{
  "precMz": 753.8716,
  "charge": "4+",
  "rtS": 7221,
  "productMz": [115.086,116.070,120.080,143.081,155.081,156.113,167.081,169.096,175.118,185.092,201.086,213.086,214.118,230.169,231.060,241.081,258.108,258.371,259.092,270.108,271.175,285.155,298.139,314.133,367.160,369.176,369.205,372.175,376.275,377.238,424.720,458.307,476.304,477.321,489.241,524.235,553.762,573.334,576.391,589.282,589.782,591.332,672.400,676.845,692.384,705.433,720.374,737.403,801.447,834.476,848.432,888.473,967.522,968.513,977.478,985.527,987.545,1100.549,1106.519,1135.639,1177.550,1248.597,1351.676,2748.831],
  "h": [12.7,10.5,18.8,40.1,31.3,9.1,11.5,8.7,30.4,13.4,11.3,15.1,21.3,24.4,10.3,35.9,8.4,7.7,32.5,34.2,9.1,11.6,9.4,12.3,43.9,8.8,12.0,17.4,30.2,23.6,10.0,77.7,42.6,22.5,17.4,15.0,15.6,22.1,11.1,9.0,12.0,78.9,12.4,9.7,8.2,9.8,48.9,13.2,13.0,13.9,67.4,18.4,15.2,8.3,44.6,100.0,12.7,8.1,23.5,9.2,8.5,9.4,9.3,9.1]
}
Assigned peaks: {"y1 +R": 175.118, "y4 +GLL": 458.307, "y5 +D": 573.334, "y6 +V": 672.400, "y7 +E": 801.447, "y8 +S": 888.473, "y9 +P": 985.527, "y10 +D": 1100.549, "y13 +PGP": 1351.676, "b1 +[TMT6plex]-F": 377.238, "b2 +V": 476.304, "b3 +D": 591.332, "b4 +E": 720.374, "b5 +Q": 848.432, "b6 +E": 977.478, "b7 +E": 1106.519, "b8 +A": 1177.550, "b9 +A": 1248.597, "y2-17": 271.175, "y9-18": 967.522, "AA-28 internal": 115.086, "AA internal": 143.081, "PG internal": 155.081, "PS-18 internal": 167.081, "PS internal": 185.092, "EA internal": 201.086, "PD internal": 213.086, "AAA internal": 214.118, "EE-18 internal": 241.081, "EQ internal": 258.108, "EE internal": 259.092, "GPD internal": 270.108, "AAAA internal": 285.155, "AEP internal": 298.139, "PSE internal": 314.133, "PGPD internal": 367.160, "AAEP internal": 369.176, "immonium F": 120.080, "intact tag": 230.169}
Best match: [TMT6plex]-FVDEQEEAAAAAAEPGPDPSEVDGLLR
How sure: secure
Lower-ranked matches: n/a
Modifications: a TMT 6/10/11-plex tag on the N-terminus; Chemical formula: C127[13C]4H203N32[15N]O48; Calculated mass: 3011.4563 Da; Error: +0.3 ppm; Share of listed intensity explained: 77%; Taxon: Homo sapiens

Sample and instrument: Source organism: Homo sapiens. Peptides were produced with trypsin as the protease. The mass spectrometer was Q Exactive.